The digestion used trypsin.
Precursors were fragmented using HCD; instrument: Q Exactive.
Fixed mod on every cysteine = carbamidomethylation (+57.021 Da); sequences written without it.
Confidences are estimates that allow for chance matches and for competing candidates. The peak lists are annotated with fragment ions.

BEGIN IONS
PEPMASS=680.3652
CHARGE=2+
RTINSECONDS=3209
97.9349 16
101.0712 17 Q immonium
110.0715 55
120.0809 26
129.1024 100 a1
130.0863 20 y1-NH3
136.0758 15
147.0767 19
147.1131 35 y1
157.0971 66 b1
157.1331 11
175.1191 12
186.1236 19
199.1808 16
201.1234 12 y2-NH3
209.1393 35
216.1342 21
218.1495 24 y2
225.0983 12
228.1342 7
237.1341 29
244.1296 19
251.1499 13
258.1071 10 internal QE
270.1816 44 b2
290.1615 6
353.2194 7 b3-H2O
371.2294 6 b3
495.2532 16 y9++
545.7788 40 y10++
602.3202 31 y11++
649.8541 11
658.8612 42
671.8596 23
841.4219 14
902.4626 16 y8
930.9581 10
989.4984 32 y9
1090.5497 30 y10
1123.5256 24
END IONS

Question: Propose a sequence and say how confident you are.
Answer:
- [+43.0058]-LLTSGNKQEQAK (0.90)